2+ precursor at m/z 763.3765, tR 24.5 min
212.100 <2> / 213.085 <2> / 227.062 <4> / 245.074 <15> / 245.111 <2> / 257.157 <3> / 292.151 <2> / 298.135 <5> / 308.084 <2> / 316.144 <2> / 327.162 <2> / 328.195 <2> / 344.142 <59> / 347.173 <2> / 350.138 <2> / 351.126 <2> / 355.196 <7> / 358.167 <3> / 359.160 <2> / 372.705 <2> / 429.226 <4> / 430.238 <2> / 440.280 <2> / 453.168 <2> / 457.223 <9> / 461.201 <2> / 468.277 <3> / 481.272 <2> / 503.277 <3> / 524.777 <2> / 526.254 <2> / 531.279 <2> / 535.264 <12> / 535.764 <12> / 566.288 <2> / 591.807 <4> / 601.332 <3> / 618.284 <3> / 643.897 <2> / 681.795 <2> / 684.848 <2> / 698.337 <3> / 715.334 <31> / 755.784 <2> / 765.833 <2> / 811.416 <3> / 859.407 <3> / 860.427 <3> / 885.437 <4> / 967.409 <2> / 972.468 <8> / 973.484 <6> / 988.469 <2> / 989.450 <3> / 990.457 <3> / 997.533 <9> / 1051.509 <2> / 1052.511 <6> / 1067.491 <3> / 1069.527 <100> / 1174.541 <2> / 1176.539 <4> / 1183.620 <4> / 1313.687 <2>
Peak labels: 618.284 y5 | 715.334 y6 | 885.437 y8 | 972.468 y9 | 1069.527 y10 | 535.264 y10²⁺ | 591.807 y11²⁺ | 245.074 b2 | 344.142 b3 | 457.223 b4 | 698.337 b7 | 811.416 b8 | 1051.509 y10-H2O | 1052.511 y10-NH3 | 526.254 y10-H2O²⁺ | 227.062 b2-H2O | 355.196 int(IPSG) | 535.764 y10²⁺ M+1
Top hit: EDVIPSGLPQAEDR
Confidence: 0.99
Modifications: none
Calculated mass: 1524.7420 Da
Share of listed intensity explained: 71%
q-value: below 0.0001
Organism: Mus musculus
Residues whose order the peaks leave open: E1-D2, Q10-R14

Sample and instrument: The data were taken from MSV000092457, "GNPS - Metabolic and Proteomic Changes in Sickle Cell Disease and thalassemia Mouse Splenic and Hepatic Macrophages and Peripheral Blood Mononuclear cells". In terms of species, the sample is from Mus musculus. Experimental condition: material: spleen macrophages; health: beta-thalassemia; genotype: Hbbth3/+ (heterozygous beta1/beta2 globin deletion). Proteins were subjected to digestion with trypsin. Instrument for these spectra: timsTOF Pro 2.